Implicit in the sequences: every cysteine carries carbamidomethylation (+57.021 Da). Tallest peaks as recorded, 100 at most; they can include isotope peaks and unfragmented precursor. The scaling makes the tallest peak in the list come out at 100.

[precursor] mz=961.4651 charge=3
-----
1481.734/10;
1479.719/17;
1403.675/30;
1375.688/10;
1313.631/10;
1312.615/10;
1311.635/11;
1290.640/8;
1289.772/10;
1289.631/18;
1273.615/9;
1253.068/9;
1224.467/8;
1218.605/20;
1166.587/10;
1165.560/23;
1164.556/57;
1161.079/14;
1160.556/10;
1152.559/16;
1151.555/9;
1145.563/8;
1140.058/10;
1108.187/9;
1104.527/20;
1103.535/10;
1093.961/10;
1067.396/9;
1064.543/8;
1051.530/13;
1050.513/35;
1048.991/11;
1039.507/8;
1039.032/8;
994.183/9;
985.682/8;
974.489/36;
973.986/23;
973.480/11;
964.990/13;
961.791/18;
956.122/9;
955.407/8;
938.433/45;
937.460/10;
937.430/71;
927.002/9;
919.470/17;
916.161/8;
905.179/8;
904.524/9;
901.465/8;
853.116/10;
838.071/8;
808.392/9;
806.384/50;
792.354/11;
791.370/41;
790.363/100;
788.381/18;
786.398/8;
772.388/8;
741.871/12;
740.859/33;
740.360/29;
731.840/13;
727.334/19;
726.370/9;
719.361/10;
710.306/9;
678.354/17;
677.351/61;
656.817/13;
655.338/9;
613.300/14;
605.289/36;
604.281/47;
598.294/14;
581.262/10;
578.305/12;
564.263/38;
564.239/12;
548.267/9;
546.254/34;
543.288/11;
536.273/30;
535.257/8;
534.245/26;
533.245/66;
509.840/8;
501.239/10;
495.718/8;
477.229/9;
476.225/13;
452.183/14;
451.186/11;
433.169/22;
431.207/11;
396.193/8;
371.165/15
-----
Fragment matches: y3 (476.225) | y4 (533.245) | y5 (604.281) | y6 (790.363) | y7 (937.430) | y8 (1050.513) | y9 (1164.556) | y10 (1311.635) | y12 (1479.719) | y12²⁺ (740.360) | y19²⁺ (1103.535) | b4 (451.186) | b5 (564.263) | b6 (677.351) | b7 (806.384) | b8 (919.470) | b11 (1218.605) | b12 (1289.631) | b13 (1403.675) | y12-NH3²⁺ (731.840) | y20-NH3²⁺ (1151.555) | b4-H2O (433.169) | b5-H2O (546.254) | b7-H2O (788.381) | b8-H2O (901.465) | a5 (536.273) | a13 (1375.688) | int. NNAA (371.165) | int. PAFNL (543.288) | y3 13C (477.229) | y4 13C (534.245) | y5 13C (605.289) | b6 13C (678.354) | y12²⁺ 13C (740.859) | y6 13C (791.370) | y7 13C (938.433) | y9 13C (1165.560) | b12 13C (1290.640)
Rank 1: SDFTLLELNNAANPAFNLFWAGWDR, 99%
Modified residues: none
Molecular formula: C134H188N34O38
Calculated monoisotopic mass: 2881.3824 Da
Share of listed intensity explained: 62%
Bond coverage: 16 of 24
Taxon: Achromobacter lyticus
Observed mass: 2881.373 Da

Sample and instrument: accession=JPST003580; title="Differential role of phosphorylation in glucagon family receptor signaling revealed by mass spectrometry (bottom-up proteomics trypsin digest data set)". The sample under study is from Homo sapiens. The study asks which C-terminal tail residues of glucagon-family class B1 GPCRs (GCGR, GIPR, GLP-1R) become phosphorylated after agonist stimulation. In this bottom-up dataset, HEK293-derived cells transiently expressing FLAG-tagged GCGR or GIPR were stimulated for 10 min with 1 µM native peptide agonist or DMSO vehicle. In a further GCGR experiment, cells were treated with a biotinylated agonist or antagonist and the receptor was enriched on streptavidin. Receptors were immunoprecipitated or enriched and digested with trypsin for phosphopeptide quantification. Digestion protease: trypsin.